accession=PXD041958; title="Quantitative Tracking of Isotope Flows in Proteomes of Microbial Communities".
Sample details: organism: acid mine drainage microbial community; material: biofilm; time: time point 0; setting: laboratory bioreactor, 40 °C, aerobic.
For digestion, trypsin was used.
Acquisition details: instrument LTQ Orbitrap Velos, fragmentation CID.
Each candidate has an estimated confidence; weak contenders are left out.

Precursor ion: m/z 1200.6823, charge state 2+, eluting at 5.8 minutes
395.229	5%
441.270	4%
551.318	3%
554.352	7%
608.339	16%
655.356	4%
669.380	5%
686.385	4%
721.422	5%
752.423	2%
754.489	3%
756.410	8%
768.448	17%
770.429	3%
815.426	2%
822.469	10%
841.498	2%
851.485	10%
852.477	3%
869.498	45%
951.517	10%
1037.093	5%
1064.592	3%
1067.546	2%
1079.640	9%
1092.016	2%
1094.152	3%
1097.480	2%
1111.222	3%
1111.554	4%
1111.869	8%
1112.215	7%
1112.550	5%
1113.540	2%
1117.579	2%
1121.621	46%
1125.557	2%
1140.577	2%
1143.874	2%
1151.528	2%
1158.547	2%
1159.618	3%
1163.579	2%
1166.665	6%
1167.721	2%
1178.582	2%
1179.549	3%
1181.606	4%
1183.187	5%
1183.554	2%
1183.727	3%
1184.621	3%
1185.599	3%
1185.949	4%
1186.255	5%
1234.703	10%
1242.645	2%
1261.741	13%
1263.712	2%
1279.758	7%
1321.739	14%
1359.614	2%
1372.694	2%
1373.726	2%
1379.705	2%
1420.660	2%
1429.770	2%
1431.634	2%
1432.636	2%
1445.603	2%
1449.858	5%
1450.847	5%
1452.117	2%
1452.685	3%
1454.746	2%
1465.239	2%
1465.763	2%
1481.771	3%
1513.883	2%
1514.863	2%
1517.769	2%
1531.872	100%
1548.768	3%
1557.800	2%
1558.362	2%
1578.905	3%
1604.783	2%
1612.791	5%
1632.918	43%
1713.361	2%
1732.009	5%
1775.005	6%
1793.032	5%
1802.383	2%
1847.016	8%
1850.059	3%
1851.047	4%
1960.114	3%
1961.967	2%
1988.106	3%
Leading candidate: DVLLLDVTPLSLGLETLGGVFTK, about even, 60% or DVLLLDVTPLSLGIETLGGVFTK, about even, 40%
Mass alone cannot separate the I and L versions.
Explained peaks for the leading candidate: y15 = 1531.872 | y11 = 1121.621 | b8 = 869.498 | y16 = 1632.918 | b7 = 768.448 | y6 = 608.339 | y13 = 1321.739 | b12-H2O = 1261.741 | y9 = 951.517 | b8-H2O = 851.485 | y8 = 822.469 | y12 = 1234.703 | b10 = 1079.640 | y18 = 1847.016 | b12 = 1279.758 | b5 = 554.352 | b11 = 1166.665 | b17-H2O = 1775.005 | b6 = 669.380 | b17 = 1793.032 | b14 = 1449.858 | y3 = 395.229 | y17 = 1732.009 | y20++ = 1037.093 | y7 = 721.422 | b4 = 441.270 | b18 iso1 = 1851.047 | y5 = 551.318 | b15 = 1578.905 | y10 = 1064.592 | b18 = 1850.059 | b20-H2O = 1988.106 | y19 = 1960.114 | y15-H2O = 1513.883 | a8 = 841.498 | y15-NH3 = 1514.863